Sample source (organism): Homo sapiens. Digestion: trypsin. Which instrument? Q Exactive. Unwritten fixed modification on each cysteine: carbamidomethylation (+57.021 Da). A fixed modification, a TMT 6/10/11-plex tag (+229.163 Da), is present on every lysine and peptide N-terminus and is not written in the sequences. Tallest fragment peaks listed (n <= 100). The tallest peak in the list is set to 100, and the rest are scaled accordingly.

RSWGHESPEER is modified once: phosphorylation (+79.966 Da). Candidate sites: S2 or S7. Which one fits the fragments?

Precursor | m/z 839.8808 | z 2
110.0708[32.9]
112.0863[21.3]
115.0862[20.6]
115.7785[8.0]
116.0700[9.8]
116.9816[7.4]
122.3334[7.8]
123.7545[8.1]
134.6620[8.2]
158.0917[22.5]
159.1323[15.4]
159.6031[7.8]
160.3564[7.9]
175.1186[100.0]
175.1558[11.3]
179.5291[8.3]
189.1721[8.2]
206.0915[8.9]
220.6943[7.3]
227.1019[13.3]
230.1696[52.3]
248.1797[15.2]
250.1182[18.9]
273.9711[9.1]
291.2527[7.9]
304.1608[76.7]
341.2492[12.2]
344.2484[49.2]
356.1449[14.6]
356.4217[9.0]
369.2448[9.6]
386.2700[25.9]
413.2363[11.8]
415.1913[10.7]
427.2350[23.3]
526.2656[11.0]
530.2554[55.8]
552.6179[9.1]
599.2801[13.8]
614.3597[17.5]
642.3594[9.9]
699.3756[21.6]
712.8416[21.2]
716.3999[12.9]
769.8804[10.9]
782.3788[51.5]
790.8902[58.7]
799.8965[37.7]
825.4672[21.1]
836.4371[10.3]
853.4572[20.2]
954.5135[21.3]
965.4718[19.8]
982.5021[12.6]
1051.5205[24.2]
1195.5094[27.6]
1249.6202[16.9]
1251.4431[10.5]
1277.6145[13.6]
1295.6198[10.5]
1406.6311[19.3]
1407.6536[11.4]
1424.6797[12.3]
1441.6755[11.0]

The modification lies on S7, hence RSWGHES[Phospho]PEER. What is seen for b(5)++ at 427.2350, b(4) at 716.3999 and b(5) at 853.4572 fits S7 and does not fit S2.

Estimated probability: 0.99
Identified fragments:
H immonium 110.0708
R-NH3 immonium 112.0863
y(1)-NH3 158.0917
y(1) 175.1186
internal PE 227.1019
tag ion 230.1696
y(2) 304.1608
internal PEE 356.1449
b(1) 386.2700
y(3)-H2O 415.1913
b(5)++ 427.2350
b(7)-H3PO4++ 526.2656
y(4) 530.2554
y(5)-H3PO4 599.2801
b(3)-NH3 642.3594
b(4)-NH3 699.3756
b(4) 716.3999
precursor-H3PO4++ 790.8902
a(5) 825.4672
b(5)-NH3 836.4371
b(5) 853.4572
a(6) 954.5135
b(6)-NH3 965.4718
b(6) 982.5021
b(7)-H3PO4 1051.5205
y(10)-H3PO4 1195.5094
b(9)-H3PO4 1277.6145